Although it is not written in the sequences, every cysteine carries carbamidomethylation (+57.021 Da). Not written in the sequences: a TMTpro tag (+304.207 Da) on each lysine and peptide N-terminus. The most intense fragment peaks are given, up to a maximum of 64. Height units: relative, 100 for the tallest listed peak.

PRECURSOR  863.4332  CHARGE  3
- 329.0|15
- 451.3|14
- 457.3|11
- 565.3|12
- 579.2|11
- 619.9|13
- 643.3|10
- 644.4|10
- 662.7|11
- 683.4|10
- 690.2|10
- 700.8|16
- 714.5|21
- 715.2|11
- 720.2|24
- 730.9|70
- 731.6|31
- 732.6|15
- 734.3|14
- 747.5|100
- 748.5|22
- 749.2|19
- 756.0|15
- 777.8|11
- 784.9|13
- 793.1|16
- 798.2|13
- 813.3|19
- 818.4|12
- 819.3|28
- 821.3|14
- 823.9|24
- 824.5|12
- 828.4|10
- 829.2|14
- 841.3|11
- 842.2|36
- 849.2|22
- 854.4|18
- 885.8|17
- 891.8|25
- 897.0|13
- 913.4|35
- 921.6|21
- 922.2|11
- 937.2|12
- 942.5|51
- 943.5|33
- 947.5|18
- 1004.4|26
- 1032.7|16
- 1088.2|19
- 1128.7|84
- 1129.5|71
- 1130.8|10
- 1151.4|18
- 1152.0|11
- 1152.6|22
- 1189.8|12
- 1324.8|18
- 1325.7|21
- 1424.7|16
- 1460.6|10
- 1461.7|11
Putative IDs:
- EFFDVWPVLM[Oxidation]GEAPAYSGPR, 99%
Modifications: oxidation on M10; Theoretical neutral mass: 2587.2742 Da; Mass error: +1.4 ppm; Explained intensity: 44%; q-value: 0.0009; From protein: Rod cGMP-specific 3',5'-cyclic phosphodiesterase subunit alpha (Pde6a, P27664); Organism: Mus musculus; Neutral mass: 2587.278 Da
Peak annotations: y5+ at 579.2 | y14++ at 730.9 | y7+ at 747.5 | y7+ M+1 at 748.5 | b10++ at 793.1 | y8+ at 818.4 | y15++ at 823.9 | b13++ at 921.6 | b5+ at 942.5 | b5+ M+1 at 943.5 | y9+ at 947.5 | y10+ or y18++ at 1004.4 | b6+ at 1128.7 | b6+ M+1 at 1129.5 | b8+ at 1324.8 | y14+ at 1460.6 | y14+ M+1 at 1461.7

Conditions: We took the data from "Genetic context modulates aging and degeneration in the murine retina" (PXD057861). The sample under study is from Mus musculus. Experimental condition: material: retina; mixed conditions: nine mouse strains at 4, 12 and 18 months, both sexes, plus pooled carrier channel. Digestion enzyme: trypsin. MS instrument: Orbitrap Eclipse | fragmentation: CID. Expect fragment mass errors of up to 0.5 m/z.